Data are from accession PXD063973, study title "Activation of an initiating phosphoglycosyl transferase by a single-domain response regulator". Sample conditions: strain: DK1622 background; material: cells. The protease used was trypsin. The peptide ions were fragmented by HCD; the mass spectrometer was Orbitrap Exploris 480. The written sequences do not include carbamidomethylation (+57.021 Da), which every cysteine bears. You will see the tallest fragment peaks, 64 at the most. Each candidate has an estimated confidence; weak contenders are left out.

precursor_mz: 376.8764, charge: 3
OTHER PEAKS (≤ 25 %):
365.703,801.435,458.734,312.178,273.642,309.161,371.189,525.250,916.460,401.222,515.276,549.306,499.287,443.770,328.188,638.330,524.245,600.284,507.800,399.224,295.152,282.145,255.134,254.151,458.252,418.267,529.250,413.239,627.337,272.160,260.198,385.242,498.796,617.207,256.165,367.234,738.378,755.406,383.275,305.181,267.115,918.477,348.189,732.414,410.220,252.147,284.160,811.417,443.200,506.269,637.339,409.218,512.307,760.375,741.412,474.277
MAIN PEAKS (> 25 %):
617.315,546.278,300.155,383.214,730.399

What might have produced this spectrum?
VLDALAYAHR (99%)

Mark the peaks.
[(312.178, "y2+ +HR"), (383.214, "y3+ +A"), (546.278, "y4+ +Y"), (273.642, "y4++"), (617.315, "y5+ +A"), (309.161, "y5++"), (730.399, "y6+ +L"), (365.703, "y6++"), (801.435, "y7+ +A"), (401.222, "y7++"), (916.460, "y8+ +D"), (458.734, "y8++"), (515.276, "y9++ +L"), (328.188, "b3+ +VLD"), (399.224, "b4+ +A"), (512.307, "b5+ +L"), (295.152, "y2-NH3+"), (529.250, "y4-NH3+"), (600.284, "y5-NH3+"), (506.269, "y9-H2O++"), (256.165, "ALA internal"), (300.155, "LDA internal"), (348.189, "LAY internal"), (413.239, "LDAL internal"), (443.200, "AYAH internal")]

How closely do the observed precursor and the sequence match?
The theoretical m/z is 376.8769, which gives an error of -1.2 ppm.

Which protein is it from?
Serine/threonine protein kinase (MXAN_6570, Q1CY31), residues 153 to 162.

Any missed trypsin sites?
Zero.